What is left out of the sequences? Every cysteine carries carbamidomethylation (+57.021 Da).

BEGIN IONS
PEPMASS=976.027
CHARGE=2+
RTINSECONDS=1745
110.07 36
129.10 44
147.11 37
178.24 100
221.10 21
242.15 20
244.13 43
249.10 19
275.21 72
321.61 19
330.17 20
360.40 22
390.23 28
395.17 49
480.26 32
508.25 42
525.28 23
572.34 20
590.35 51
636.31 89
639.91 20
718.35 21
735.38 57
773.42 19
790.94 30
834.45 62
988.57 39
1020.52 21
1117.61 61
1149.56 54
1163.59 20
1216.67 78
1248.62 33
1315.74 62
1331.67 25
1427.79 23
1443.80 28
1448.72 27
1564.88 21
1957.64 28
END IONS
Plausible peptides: {"IQEHQVVEGEVISIDKK": "99%"}
Mods: none | Bond coverage: 14 of 16 | Order not shown by the fragments: I1-Q2, S13-I14
Explained peaks:
| m/z | ion |
|---|---|
| 147.11 | y1 +K |
| 275.21 | y2 +K |
| 390.23 | y3 +D |
| 590.35 | y5 +SI |
| 988.57 | y9 |
| 1117.61 | y10 +E |
| 1216.67 | y11 +V |
| 1315.74 | y12 +V |
| 1443.80 | y13 +Q |
| 790.94 | y14²⁺ +H |
| 242.15 | b2 +IQ |
| 508.25 | b4 +EH |
| 636.31 | b5 +Q |
| 735.38 | b6 +V |
| 834.45 | b7 +V |
| 1020.52 | b9 +EG |
| 1149.56 | b10 +E |
| 1248.62 | b11 +V |
| 129.10 | y1-H2O |
| 572.34 | y5-H2O |
| 718.35 | b6-NH3 |
| 480.26 | a4 |
| 244.13 | int DK |
| 395.17 | int QEH |
| 110.07 | H immonium |

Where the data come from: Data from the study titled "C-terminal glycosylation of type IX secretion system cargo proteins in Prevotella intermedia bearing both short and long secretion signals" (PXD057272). Sampled organism(s): Prevotella intermedia ATCC 25611 = DSM 20706. Proteins were subjected to digestion with trypsin. Spectra from Orbitrap Fusion Lumos.